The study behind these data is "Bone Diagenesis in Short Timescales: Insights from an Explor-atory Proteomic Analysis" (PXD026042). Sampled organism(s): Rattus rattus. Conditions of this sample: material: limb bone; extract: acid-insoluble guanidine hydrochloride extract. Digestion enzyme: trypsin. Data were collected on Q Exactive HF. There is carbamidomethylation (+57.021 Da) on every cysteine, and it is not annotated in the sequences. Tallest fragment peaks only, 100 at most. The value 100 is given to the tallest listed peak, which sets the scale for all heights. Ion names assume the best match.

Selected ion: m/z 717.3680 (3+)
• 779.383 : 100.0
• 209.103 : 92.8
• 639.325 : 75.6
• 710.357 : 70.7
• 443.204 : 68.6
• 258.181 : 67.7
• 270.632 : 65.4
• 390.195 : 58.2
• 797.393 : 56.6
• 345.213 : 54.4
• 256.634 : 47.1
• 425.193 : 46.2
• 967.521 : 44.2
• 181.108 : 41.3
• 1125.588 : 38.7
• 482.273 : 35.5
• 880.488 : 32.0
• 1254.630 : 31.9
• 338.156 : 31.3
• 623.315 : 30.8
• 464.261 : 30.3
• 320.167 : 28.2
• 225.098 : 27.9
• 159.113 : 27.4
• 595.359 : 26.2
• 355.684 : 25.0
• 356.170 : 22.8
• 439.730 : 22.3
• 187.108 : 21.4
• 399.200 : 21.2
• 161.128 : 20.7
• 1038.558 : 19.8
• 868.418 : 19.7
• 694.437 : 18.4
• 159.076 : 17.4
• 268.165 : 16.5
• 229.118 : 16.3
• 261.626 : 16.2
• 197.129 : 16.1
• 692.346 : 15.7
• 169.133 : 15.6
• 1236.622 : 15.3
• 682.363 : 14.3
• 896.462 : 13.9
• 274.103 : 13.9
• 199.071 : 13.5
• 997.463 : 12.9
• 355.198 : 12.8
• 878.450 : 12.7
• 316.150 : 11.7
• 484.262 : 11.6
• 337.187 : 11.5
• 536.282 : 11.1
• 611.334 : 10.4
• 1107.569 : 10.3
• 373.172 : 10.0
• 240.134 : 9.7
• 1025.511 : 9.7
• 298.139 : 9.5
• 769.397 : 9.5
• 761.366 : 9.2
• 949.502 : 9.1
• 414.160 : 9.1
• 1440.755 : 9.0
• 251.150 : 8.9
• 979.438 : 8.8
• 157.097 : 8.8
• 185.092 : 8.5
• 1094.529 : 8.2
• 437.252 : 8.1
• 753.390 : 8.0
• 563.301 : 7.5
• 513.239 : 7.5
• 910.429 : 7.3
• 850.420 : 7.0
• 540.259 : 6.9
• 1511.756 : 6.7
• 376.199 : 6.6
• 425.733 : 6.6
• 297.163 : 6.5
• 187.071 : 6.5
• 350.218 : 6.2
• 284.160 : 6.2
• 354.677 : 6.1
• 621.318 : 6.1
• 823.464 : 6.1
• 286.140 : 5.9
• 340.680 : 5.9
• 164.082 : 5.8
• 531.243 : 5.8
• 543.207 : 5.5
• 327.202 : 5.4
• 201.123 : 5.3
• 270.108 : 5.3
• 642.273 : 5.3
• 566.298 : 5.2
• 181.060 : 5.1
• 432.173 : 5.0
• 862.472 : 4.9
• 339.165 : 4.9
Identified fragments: nothing assigned
ID: unknown
Precursor neutral mass: 2149.082 Da